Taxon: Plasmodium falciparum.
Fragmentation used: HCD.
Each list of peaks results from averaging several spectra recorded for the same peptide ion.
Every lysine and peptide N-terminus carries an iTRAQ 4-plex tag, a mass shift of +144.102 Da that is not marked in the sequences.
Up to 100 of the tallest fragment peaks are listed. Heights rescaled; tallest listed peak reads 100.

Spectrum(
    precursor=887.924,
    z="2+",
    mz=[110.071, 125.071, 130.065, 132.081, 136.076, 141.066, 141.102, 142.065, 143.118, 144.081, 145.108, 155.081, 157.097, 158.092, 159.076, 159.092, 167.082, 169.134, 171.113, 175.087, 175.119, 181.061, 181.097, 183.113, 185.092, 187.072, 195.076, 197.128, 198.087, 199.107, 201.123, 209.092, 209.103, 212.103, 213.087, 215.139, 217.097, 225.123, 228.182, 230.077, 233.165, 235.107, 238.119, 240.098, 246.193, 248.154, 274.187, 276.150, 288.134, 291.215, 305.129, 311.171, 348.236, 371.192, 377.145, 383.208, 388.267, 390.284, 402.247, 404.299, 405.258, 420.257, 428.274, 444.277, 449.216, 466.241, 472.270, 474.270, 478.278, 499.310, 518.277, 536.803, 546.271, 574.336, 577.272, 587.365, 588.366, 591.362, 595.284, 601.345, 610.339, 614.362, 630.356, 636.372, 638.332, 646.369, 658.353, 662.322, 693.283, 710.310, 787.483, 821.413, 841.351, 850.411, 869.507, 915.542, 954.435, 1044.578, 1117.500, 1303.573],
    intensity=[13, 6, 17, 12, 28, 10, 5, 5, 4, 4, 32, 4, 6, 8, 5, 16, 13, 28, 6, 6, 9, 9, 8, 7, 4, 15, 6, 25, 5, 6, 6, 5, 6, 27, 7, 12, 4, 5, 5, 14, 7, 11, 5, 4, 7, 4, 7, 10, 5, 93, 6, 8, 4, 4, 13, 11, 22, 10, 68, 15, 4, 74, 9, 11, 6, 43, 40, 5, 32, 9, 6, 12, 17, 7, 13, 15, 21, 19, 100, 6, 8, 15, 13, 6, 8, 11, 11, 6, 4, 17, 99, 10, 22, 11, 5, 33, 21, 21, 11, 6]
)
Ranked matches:
#1 MPVWYIMDEFGSR (prob. 99%)
PTMs: only the fixed ones
Calculated mass: 1773.8340 Da
Explained intensity: 31%
Bonds covered: 9 of 12
Order not fixed by the main ion series: P2-V3, F10-S12
Peaks accounted for: 595.284: y_5, 466.241: y_4, 472.270: b_3, 145.108: tag ion, 136.076: imm(Y), 841.351: y_7, 954.435: y_8, 546.271: int PVWY, 710.310: y_6, 159.092: imm(W), 630.356: a_4, 577.272: y_5-H2O, 1117.500: y_9, 444.277: a_3, 383.208: int PVW, 658.353: b_4, 821.413: b_5, 276.150: b_1, 175.119: y_1, 158.092: y_1-NH3, 1303.573: y_10, 449.216: y_4-NH3, 248.154: a_1, 693.283: y_6-NH3